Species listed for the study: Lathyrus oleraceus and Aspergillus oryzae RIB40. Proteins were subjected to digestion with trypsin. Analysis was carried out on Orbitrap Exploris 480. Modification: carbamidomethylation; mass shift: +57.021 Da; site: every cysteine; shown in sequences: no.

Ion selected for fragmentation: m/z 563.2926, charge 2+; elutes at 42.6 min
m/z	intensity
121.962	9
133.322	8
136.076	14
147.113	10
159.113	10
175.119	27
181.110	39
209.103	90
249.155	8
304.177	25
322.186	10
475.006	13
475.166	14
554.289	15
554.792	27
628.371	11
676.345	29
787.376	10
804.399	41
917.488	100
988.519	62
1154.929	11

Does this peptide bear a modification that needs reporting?
No, nothing to report.

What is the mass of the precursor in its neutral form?
A neutral mass of 1124.571 Da follows from (m/z − 1.00728) × 2.

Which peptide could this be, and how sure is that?
* HAIQLSWDR (near certain, 99%)

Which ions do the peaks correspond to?
y1 (175.119); a2 (181.110); b2 (209.103); b3-18 (304.177); b3 (322.186); precursor-18^2 (554.289); y5 (676.345); y6-17 (787.376); y6 (804.399); y7 (917.488); y8 (988.519)

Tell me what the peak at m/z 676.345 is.
The annotation at m/z 676.345 is y5, which stands for the last 5 residues (LSWDR), charge 1+.

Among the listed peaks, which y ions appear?
y1, y5, y6, y7 and y8.